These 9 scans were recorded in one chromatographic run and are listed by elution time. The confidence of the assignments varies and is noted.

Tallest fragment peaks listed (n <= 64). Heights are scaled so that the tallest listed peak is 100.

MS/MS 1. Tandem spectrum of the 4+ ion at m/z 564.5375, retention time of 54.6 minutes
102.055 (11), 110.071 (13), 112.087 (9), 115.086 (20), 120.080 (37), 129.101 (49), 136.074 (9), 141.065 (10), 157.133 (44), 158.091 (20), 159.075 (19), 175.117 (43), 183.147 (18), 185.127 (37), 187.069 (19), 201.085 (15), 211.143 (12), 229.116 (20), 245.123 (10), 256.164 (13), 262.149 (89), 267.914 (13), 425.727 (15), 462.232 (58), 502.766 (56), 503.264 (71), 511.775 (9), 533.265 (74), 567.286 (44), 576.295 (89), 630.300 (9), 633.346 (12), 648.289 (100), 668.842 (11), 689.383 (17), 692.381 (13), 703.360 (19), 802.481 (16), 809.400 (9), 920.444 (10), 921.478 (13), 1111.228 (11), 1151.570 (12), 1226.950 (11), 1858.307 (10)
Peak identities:
* 175.117 = y(1)
* 262.149 = y(2)
* 462.232 = y(4)
* 533.265 = y(5)
* 648.289 = y(6)
* 185.127 = b(2)
* 692.381 = b(6)
* 425.727 = b(8)++
* 921.478 = b(9)
* 511.775 = b(10)++
* 1151.570 = b(11)
* 576.295 = b(11)++
* 158.091 = y(1)-NH3
* 245.123 = y(2)-NH3
* 502.766 = b(10)-H2O++
* 567.286 = b(11)-H2O++
* 703.360 = b(14)-NH3++
* 157.133 = a(2)
* 141.065 = internal GT-H2O
* 159.075 = internal GT
* 187.069 = internal DA
* 201.085 = internal AE
* 229.116 = internal ID
* 102.055 = imm(E)
* 110.071 = imm(H)
* 112.087 = imm(R-NH3)
* 503.264 = b(10)-H2O++ M+1
First choice: IAVRHDGTATEIASAIDAAESR isolated at M+1 (prob. 99%)
Theoretical neutral mass: 2253.1349 Da | From protein: Transport protein (SCO3024, Q9KZM0)

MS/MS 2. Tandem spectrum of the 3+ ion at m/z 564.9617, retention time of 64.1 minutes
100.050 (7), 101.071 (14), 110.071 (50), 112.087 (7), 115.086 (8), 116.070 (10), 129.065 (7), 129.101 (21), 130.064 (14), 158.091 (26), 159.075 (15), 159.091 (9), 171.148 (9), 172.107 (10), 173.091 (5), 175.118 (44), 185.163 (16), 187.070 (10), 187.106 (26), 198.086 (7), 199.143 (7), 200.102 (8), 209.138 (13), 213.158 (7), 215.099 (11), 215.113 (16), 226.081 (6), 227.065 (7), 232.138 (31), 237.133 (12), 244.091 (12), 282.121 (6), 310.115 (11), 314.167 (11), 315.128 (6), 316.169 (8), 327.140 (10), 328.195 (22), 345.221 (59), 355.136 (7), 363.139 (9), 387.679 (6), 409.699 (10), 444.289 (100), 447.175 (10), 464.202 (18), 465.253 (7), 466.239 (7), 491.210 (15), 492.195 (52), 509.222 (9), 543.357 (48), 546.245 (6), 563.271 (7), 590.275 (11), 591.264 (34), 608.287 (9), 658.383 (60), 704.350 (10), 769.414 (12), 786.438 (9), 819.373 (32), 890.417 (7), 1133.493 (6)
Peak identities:
* 175.118 = y(1)
* 232.138 = y(2)
* 345.221 = y(3)
* 444.289 = y(4)
* 543.357 = y(5)
* 658.383 = y(6)
* 786.438 = y(7)
* 509.222 = b(3)
* 608.287 = b(4)
* 158.091 = y(1)-NH3
* 215.113 = y(2)-NH3
* 328.195 = y(3)-NH3
* 769.414 = y(7)-NH3
* 491.210 = b(3)-H2O
* 492.195 = b(3)-NH3
* 590.275 = b(4)-H2O
* 591.264 = b(4)-NH3
* 704.350 = b(5)-NH3
* 819.373 = b(6)-NH3
* 409.699 = b(6)-H2O++
* 890.417 = b(7)-NH3
* 1133.493 = b(9)-NH3
* 101.071 = a(1)
* 159.075 = internal DA-CO
* 171.148 = internal VV-CO
* 172.107 = internal AQ-CO
* 185.163 = internal VI-CO
* 187.070 = internal DA
* 187.106 = internal DV-CO
* 199.143 = internal VV
* 200.102 = internal AQ
* 213.158 = internal VI
* 215.099 = internal DV
* 244.091 = internal QD
* 314.167 = internal DVV
* 315.128 = internal DAQ
* 110.071 = imm(H)
* 112.087 = imm(R-NH3)
* 159.091 = imm(W)
First choice: QWH[+57.0215]VIDAQDVVLGR (prob. 45%)

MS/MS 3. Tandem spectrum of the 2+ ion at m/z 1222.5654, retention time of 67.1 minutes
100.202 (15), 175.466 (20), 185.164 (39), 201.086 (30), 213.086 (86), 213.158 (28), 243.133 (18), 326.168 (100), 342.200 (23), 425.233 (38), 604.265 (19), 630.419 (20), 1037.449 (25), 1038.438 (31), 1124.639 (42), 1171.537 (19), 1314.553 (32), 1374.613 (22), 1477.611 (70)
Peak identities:
* 604.265 = y(5)
* 1037.449 = y(10)
* 1314.553 = y(13)
* 1477.611 = y(14)
* 213.158 = b(2)
* 342.200 = b(3)
* 185.164 = a(2)
* 326.168 = internal PDL
* 425.233 = internal PDLV
First choice: VLEAEPDLVYGGYGSAFAENEGR isolated at M+1 (prob. 90%)
Theoretical neutral mass: 2442.1339 Da | From protein: Lipoprotein (SCO0996, Q9EX42)

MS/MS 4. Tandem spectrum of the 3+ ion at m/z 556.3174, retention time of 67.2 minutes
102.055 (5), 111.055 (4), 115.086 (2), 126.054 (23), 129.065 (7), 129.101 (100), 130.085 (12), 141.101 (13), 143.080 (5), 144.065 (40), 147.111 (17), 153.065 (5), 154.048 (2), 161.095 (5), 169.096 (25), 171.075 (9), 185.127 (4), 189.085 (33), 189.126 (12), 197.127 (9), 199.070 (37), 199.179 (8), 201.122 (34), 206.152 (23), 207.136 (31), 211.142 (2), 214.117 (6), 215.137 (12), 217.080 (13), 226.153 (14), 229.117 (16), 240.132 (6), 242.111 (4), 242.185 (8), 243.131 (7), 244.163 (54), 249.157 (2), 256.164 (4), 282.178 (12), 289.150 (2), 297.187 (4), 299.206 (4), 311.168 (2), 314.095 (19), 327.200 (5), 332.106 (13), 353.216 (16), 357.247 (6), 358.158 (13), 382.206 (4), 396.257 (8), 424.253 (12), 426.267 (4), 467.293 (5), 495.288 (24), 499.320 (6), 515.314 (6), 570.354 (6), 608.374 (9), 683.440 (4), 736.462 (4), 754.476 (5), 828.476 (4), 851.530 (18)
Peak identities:
* 147.111 = y(1)
* 244.163 = y(2)
* 357.247 = y(3)
* 499.320 = y(5)
* 570.354 = y(6)
* 683.440 = y(7)
* 754.476 = y(8)
* 851.530 = y(9)
* 426.267 = y(9)++
* 217.080 = b(2)
* 332.106 = b(3)
* 129.101 = y(1)-H2O
* 130.085 = y(1)-NH3
* 226.153 = y(2)-H2O
* 199.070 = b(2)-H2O
* 314.095 = b(3)-H2O
* 189.085 = a(2)
* 214.117 = internal AAA
* 256.164 = internal ALA
* 282.178 = internal PAL
* 297.187 = internal KPA
* 327.200 = internal ALAA
* 353.216 = internal PALA
* 358.158 = internal DLE
* 424.253 = internal PALAA
* 495.288 = internal PALAAA
* 102.055 = imm(E)
First choice: DTDLELKPALAAALPK isolated at M+1 (prob. 99%)
Theoretical neutral mass: 1664.9349 Da | From protein: Substrate binding protein (SCO6451, Q9ZBG2)

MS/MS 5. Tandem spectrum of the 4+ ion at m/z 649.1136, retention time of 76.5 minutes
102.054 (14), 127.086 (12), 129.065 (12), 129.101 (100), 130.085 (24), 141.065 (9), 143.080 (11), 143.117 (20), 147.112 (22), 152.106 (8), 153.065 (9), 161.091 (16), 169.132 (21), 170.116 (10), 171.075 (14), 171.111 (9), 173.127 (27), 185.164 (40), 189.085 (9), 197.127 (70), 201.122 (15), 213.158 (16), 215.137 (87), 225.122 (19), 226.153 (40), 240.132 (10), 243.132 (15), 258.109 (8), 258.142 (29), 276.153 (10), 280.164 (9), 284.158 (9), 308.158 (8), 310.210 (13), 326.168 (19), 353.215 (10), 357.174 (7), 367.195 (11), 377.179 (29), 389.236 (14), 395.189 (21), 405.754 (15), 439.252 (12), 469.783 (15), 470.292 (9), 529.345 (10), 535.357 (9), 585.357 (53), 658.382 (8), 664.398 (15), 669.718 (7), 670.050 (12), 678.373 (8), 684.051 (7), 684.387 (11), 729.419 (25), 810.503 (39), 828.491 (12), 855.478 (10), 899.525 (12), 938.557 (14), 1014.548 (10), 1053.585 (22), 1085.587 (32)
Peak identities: -
First choice: no peptide assigned

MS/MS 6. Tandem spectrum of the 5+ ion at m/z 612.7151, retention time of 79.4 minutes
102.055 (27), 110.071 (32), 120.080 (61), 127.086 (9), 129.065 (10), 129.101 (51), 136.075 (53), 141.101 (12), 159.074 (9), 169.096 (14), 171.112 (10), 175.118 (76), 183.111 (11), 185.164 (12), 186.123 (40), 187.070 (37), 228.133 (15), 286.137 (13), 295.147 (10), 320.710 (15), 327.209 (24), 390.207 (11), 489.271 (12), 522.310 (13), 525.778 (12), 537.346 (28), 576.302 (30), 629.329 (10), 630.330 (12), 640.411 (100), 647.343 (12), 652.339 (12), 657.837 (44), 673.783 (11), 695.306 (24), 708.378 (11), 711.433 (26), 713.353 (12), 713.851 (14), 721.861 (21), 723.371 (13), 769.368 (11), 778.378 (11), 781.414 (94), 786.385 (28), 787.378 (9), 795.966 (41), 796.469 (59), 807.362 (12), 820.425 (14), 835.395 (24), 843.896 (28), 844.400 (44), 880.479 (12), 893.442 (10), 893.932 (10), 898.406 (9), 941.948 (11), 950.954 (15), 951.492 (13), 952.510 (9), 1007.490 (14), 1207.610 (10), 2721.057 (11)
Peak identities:
* 175.118 = y(1)
* 522.310 = y(4)
* 525.778 = y(8)++
* 576.302 = y(9)++
* 657.837 = y(10)++
* 721.861 = y(11)++
* 786.385 = y(12)++
* 843.896 = y(13)++
* 893.442 = y(14)++
* 950.954 = y(15)++
* 1007.490 = y(16)++
* 186.123 = b(2)
* 647.343 = b(6)
* 295.147 = y(2)-NH3
* 713.353 = y(11)-NH3++
* 941.948 = y(15)-H2O++
* 169.096 = b(2)-NH3
* 629.329 = b(6)-H2O
* 286.137 = internal GEV
* 102.055 = imm(E)
* 110.071 = imm(H)
* 120.080 = imm(F)
* 136.075 = imm(Y)
* 630.330 = b(6)-H2O M+1
* 713.851 = y(11)-NH3++ M+1
* 844.400 = y(13)++ M+1
First choice: GKVFNTLGEVLN[+0.9840]VDEQYTGERWPIHR isolated at M+1 (prob. 55%); or GKVFNTLGEVLNVDEQYTGERWPIHR isolated at M+2 (prob. 30%)
Either deamidation, or the instrument picked a heavier isotope.
From protein: ATP synthase subunit beta (atpD, P0A300)

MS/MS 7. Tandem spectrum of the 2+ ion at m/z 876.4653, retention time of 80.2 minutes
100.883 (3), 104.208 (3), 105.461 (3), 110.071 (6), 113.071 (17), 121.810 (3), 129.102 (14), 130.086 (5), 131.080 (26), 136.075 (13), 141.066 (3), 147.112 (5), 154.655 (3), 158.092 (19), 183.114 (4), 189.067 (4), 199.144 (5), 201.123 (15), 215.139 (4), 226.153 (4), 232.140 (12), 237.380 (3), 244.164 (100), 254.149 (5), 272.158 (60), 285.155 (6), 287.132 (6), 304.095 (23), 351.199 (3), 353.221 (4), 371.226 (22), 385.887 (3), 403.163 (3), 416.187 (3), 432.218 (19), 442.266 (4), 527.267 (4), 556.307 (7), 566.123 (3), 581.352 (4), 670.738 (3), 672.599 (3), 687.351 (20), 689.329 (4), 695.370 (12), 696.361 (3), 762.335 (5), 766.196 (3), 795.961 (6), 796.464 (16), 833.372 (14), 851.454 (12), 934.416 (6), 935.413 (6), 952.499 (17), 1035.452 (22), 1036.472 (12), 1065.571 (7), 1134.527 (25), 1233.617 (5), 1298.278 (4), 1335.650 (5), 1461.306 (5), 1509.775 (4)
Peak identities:
* 147.112 = y(1)
* 695.370 = y(6)
* 851.454 = y(8)
* 952.499 = y(9)
* 1065.571 = y(10)
* 272.158 = b(2)
* 371.226 = b(3)
* 442.266 = b(4)
* 556.307 = b(5)
* 687.351 = b(6)
* 129.102 = y(1)-H2O
* 130.086 = y(1)-NH3
* 254.149 = b(2)-H2O
* 353.221 = b(3)-H2O
* 131.080 = a(1)
* 244.164 = a(2)
* 201.123 = internal VT
* 215.139 = internal IT
* 285.155 = internal VAN
* 287.132 = internal TQG
* 136.075 = imm(Y)
First choice: [+57.0215]-TLVANMITGVTQGYVK (prob. 75%)

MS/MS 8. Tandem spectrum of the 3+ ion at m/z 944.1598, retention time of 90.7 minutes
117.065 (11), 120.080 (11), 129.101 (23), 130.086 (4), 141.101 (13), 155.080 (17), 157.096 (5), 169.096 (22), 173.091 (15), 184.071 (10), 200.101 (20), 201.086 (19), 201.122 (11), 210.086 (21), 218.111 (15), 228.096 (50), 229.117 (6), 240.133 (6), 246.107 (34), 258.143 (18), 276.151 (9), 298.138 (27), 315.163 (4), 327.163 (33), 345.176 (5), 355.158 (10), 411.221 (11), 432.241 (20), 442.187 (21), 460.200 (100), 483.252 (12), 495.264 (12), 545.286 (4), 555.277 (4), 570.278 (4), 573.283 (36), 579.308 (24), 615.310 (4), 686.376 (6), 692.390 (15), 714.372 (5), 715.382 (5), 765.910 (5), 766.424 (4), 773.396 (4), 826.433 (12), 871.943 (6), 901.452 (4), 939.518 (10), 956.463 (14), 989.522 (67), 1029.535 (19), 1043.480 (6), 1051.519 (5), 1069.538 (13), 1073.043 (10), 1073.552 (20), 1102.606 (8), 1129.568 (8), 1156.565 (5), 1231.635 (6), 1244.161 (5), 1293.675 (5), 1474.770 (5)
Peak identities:
* 276.151 = y(2)
* 432.241 = y(4)
* 579.308 = y(5)
* 692.390 = y(6)
* 411.221 = y(7)++
* 989.522 = y(9)
* 495.264 = y(9)++
* 1102.606 = y(10)
* 1231.635 = y(11)
* 1474.770 = y(14)
* 1029.535 = y(20)++
* 1073.043 = y(21)++
* 246.107 = b(2)
* 345.176 = b(3)
* 460.200 = b(4)
* 573.283 = b(5)
* 686.376 = b(6)
* 773.396 = b(7)
* 129.101 = y(1)-H2O
* 130.086 = y(1)-NH3
* 258.143 = y(2)-H2O
* 228.096 = b(2)-H2O
* 327.163 = b(3)-H2O
* 442.187 = b(4)-H2O
* 555.277 = b(5)-H2O
* 117.065 = a(1)
* 218.111 = a(2)
* 545.286 = a(5)
* 141.101 = internal PA-CO
* 157.096 = internal GV
* 169.096 = internal PA
* 173.091 = internal AE-CO
* 201.086 = internal AE
* 201.122 = internal TV
* 229.117 = internal DI
* 298.138 = internal PAE
* 315.163 = internal GEK
* 355.158 = internal PAGE
* 483.252 = internal PAGEK
* 615.310 = internal PAEIFG
* 120.080 = imm(F)
* 1073.552 = y(21)++ M+1
First choice: [+57.0215]-STVDILSPAGEKTGSVELPAEIFGVEK (prob. 75%)

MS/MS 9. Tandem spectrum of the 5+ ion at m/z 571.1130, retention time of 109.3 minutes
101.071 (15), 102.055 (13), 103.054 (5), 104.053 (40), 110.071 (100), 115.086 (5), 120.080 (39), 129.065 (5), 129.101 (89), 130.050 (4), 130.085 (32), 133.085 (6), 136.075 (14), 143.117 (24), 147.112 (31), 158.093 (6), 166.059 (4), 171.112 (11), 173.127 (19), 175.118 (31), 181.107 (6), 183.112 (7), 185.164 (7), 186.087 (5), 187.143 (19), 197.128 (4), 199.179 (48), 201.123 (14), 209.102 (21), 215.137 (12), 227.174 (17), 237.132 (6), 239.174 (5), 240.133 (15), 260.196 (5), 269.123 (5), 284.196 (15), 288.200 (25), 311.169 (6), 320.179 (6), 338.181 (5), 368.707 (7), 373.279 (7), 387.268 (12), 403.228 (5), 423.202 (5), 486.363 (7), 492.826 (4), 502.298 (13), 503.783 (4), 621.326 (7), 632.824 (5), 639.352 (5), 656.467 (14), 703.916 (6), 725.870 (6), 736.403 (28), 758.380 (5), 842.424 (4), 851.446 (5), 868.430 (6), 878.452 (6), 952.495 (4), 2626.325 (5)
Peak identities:
* 147.112 = y(1)
* 260.196 = y(2)
* 373.279 = y(3)
* 187.143 = y(3)++
* 486.363 = y(4)
* 656.467 = y(6)
* 492.826 = y(9)++
* 703.916 = y(13)++
* 129.101 = y(1)-H2O
* 130.085 = y(1)-NH3
* 284.196 = internal GLL
* 338.181 = internal TVH
* 101.071 = imm(Q)
* 102.055 = imm(E)
* 104.053 = imm(M)
* 110.071 = imm(H)
First choice: MGNERVTTQNLTVHAVDAEKGLLLIK isolated at M+1 (prob. 85%)
Theoretical neutral mass: 2849.5433 Da | From protein: Large ribosomal subunit protein uL3 (rplC, Q9L0E0)

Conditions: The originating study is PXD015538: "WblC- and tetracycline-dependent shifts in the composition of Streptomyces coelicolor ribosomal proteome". The sample under study is from Streptomyces coelicolor A3(2). Sample conditions: strain: A3(2); material: 70S ribosome fraction; genotype: wild type; treatment: untreated. The protease here was trypsin. Spectra were acquired by HCD fragmentation; the instrument was Q Exactive.